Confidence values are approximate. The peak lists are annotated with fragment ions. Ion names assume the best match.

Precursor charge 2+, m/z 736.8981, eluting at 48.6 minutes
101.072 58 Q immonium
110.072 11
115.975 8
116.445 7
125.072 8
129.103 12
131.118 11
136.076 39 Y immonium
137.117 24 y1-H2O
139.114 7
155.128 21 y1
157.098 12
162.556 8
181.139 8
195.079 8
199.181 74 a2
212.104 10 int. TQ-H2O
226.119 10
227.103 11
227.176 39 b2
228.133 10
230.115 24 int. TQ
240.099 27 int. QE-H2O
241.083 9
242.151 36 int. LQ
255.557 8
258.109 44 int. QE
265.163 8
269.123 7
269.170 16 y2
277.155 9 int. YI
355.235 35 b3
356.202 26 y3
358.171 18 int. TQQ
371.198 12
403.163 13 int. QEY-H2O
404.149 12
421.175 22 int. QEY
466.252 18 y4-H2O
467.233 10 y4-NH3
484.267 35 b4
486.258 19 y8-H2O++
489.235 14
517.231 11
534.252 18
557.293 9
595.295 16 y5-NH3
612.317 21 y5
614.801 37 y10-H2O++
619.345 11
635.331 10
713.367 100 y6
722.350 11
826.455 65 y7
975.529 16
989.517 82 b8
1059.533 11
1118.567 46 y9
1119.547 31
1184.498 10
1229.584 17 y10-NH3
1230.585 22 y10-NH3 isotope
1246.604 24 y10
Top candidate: ILQEYITQQSNK[Label:13C(6)15N(2)]
Confidence: 0.99
Other contenders: n/a
Mods: a heavy SILAC label on K12; Chemical formula: C58[13C]6H105N15[15N]2O22; Calculated monoisotopic mass: 1471.7762 Da; Share of listed intensity explained: 76%; Bonds covered: 10 of 11; Protein's organism: Homo sapiens; Measured neutral mass: 1471.782 Da; Order taken from the database: none

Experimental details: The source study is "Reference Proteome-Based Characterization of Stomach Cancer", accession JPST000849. Taxon: Homo sapiens. Gastric cancer cell lysates mixed with a heavy SILAC-labelled reference proteome, digested, peptides fractionated, and fractions analysed by LC-MS/MS on a Q Exactive. Recorded for this sample: strain: SNU-16; material: cells; health: stomach cancer; fraction: fraction 6. The digestion used trypsin. The mass spectrometer used was Q Exactive, with HCD as the fragmentation method.